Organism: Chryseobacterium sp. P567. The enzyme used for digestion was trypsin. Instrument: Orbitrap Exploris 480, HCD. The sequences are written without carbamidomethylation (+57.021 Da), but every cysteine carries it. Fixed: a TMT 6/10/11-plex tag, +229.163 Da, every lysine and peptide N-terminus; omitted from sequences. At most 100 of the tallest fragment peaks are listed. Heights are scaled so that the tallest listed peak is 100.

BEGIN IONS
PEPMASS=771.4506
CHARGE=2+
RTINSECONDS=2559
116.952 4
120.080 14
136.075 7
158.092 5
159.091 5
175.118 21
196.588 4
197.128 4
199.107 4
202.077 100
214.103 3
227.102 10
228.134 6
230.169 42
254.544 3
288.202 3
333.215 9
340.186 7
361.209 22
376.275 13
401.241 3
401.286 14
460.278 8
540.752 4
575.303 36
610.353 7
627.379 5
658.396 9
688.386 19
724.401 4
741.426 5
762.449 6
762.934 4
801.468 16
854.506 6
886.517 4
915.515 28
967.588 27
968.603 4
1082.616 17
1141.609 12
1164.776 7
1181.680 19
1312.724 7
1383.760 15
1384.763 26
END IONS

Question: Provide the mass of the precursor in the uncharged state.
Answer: 1540.887 Da = 2 × (m/z − 1.00728).

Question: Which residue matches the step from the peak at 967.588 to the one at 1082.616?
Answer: The residue mass of aspartate (D) is 115.027, which matches the gap of 115.028.

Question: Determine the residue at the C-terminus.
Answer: That is arginine (R).

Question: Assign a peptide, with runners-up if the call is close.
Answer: MVDLLNPEILR
Match confidence: secure

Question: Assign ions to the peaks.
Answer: 175.118 [y1], 288.202 [y2], 401.286 [y3], 627.379 [y5], 741.426 [y6], 854.506 [y7], 967.588 [y8], 1082.616 [y9], 1181.680 [y10], 361.209 [b1], 460.278 [b2], 575.303 [b3], 688.386 [b4], 801.468 [b5], 915.515 [b6], 1141.609 [b8], 158.092 [y1-NH3], 610.353 [y5-NH3], 724.401 [y6-NH3], 333.215 [a1], 762.449 [parent-H2O++], 762.934 [parent-NH3++], 199.107 [PE-CO internal], 227.102 [PE internal], 228.134 [LN internal], 340.186 [PEI internal], 230.169 [tag ion]

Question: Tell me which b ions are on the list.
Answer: b1, b2, b3, b4, b5, b6 and b8.